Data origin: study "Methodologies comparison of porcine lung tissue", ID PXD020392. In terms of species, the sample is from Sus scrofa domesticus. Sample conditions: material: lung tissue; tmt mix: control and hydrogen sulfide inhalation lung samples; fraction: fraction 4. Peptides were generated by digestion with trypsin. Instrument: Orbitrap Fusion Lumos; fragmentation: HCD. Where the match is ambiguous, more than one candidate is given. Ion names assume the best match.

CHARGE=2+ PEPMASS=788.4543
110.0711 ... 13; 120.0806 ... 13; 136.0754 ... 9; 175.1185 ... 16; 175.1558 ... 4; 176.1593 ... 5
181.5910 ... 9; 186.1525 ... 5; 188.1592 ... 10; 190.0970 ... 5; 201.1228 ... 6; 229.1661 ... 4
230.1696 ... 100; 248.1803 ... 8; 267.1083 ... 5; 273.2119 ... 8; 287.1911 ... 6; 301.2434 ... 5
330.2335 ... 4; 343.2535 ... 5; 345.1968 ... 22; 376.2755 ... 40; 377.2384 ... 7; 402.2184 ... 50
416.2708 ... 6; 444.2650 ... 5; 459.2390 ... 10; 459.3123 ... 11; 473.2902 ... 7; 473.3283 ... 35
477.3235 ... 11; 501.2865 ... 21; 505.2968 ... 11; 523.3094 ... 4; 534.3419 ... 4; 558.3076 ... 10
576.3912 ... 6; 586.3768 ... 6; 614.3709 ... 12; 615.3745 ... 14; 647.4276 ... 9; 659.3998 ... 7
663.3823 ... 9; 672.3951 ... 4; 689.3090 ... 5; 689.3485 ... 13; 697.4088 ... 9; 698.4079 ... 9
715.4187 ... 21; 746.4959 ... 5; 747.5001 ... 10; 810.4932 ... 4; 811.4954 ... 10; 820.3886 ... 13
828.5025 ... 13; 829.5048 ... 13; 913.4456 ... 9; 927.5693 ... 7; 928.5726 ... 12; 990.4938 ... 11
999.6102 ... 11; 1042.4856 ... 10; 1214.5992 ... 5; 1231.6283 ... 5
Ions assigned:
ion	m/z
whole tag	230.1696
y1	376.2755
y2	473.3283
b1	345.1968
y7-NH3^2+	501.2865
b4	689.3485
b5	820.3886
b7	990.4938
b3	558.3076
a2	416.2708
b2	444.2650
Proposed sequence: [+229.1629]-DVNMMLGIPK[+229.1629], high, 99%
Formula: C64[13C]8H124N14[15N]2O18S2
Calculated monoisotopic mass: 1574.8930 Da
Mass error: +0.7 ppm
Intensity explained: 36%
Bond coverage: 8 of 9
Precursor neutral mass: 1574.894 Da
Likely also present: [+229.1629]-GDVLTIVAVTK[+229.1629] [z=2] - b2 402.2184, y2 477.3235, y3 576.3912, b4 614.3709, y4 647.4276, b5 715.4187, y5 746.4959, b6 828.5025, b7 927.5693